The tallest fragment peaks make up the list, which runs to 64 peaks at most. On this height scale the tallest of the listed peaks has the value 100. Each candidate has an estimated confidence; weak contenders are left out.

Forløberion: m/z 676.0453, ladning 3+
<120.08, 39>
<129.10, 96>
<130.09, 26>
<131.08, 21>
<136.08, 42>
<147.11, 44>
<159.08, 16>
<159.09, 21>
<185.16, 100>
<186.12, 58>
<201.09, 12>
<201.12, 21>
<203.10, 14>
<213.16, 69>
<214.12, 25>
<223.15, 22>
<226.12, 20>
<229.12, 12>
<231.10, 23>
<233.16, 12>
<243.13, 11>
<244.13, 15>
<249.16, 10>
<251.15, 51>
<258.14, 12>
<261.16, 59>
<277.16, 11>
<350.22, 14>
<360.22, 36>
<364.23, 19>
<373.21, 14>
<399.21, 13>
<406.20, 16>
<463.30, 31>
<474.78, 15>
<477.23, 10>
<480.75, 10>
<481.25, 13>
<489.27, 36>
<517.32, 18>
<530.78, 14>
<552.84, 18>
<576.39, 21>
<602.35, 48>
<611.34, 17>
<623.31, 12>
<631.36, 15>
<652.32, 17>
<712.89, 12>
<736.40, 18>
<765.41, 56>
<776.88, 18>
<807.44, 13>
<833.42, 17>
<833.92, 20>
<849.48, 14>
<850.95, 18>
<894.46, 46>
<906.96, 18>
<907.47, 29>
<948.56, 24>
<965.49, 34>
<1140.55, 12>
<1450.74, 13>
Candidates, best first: {"IVLHIKEDLAEYLEVNK": 0.99}
Backbone bonds with an ion: 13 of 16
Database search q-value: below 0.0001
Protein: Heat shock protein 83 (LOC113496266, A0A7E5VSK5)
Location: 181-197
Species: Trichoplusia ni
Observed mass: 2025.114 Da
Order not shown by the fragments: I1-V2, K6-D8
Peak identities: y1-18 at 129.10 | y1-17 at 130.09 | y2(2+) at 131.08 | Y immonium at 136.08 | y1 at 147.11 | a2 at 185.16 | int(VN-28) at 186.12 | int(AE) at 201.09 | int(DL-28) at 201.12 | b2 at 213.16 | int(VN) at 214.12 | int(LH-28) at 223.15 | int(DL) at 229.12 | int(LE) at 243.13 | y2-17 at 244.13 | int(YL-28) at 249.16 | int(LH) at 251.15 | int(KE) at 258.14 | y2 at 261.16 | int(YL) at 277.16 | int(VLH) at 350.22 | y3 at 360.22 | int(LHI) at 364.23 | int(EYL) at 406.20 | b4 at 463.30 | b8(2+) at 474.78 | int(LAEY) at 477.23 | y4 at 489.27 | b5 at 576.39 | y5 at 602.35 | b11(2+) at 631.36 | b12(2+) at 712.89 | y6 at 765.41 | y14(2+) at 850.95 | y7 at 894.46 | b8 at 948.56 | y8 at 965.49 | y12 at 1450.74

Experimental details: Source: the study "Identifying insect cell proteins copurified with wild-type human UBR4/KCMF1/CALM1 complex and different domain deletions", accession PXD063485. The analysed material came from Trichoplusia ni. Proteolysis was carried out with trypsin. For these measurements the instrument was Orbitrap Exploris 480 and fragmentation was done by HCD.